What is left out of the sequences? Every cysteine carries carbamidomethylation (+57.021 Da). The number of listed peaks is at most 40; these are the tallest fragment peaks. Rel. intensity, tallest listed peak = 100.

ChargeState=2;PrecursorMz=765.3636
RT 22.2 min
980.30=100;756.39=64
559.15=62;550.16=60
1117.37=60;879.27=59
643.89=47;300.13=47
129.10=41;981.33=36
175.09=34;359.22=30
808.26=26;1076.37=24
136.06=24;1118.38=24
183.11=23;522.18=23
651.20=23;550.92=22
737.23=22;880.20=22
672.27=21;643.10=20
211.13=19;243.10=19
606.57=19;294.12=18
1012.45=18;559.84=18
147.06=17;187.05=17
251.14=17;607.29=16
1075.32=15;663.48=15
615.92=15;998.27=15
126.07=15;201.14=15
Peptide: ADLLHTAACCLER (prob. 0.99)
Modifications: only the fixed ones | Calculated monoisotopic mass: 1528.7126 Da | Matched intensity: 62% | Bonds covered: 8 of 12 | Source protein: U5 small nuclear ribonucleoprotein 200 kDa helicase (Brr2, Q9VUV9) | Protein positions: 954-966 | Protein's organism: Drosophila melanogaster | Neutral mass: 1528.713 Da
Interpreted peaks: {"175.09": "y1", "187.05": "b2", "300.13": "b3", "522.18": "a5", "550.16": "b5", "559.15": "y9(2+) or y4-18", "615.92": "y10(2+)", "651.20": "b6", "663.48": "y11-18(2+)", "672.27": "y11(2+)", "737.23": "y5", "756.39": "prec-18(2+)", "808.26": "y6", "879.27": "y7", "880.20": "y7 13C", "980.30": "y8", "981.33": "y8 13C", "1117.37": "y9", "1118.38": "y9 13C"}

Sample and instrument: The study covers Drosophila melanogaster and Homo sapiens. Protease for the digest: trypsin. Instrument for these spectra: Orbitrap Fusion. Fragment tolerance: 0.5 m/z.